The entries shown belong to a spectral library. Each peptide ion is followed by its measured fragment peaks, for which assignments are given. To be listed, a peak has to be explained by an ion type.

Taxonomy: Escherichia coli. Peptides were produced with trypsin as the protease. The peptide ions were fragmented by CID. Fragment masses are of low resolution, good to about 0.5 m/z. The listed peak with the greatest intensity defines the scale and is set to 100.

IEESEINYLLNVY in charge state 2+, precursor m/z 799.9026
508.3 36 y4
588.2 24 b5
621.4 78 y5
622.3 33 y5 isotope
683.4 37 b6-H2O
701.3 100 b6
702.3 38 b6 isotope
791.1 84 precursor-H2O 2+
815.4 27 b7
898.5 78 y7
899.4 34 y7 isotope
978.4 79 b8
1011.5 33 y8
1012.5 22 y8 isotope
1091.5 24 b9
1204.7 34 b10
1318.6 30 b11
1319.7 22 b11 isotope
How sure: 99%

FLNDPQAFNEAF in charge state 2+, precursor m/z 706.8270
244.2 8 b2-NH3
462.2 10 a4
480.2 46 y4
481.1 8 y4 isotope
490.2 18 b4
610.3 7 y5-NH3
627.3 32 y5
628.4 11 y5 isotope
697.6 31 precursor-H2O 2+
698.3 36 y6
715.3 21 b6
786.3 40 b7
787.4 7 b7 isotope
916.5 11 b8-NH3
923.4 27 y8
924.4 8 y8 isotope
933.5 100 b8
934.4 26 b8 isotope
1038.4 7 y9
1047.6 11 b9
1176.6 12 b10
1177.5 8 b10 isotope
1247.6 25 b11
1248.6 9 b11 isotope
How sure: 99%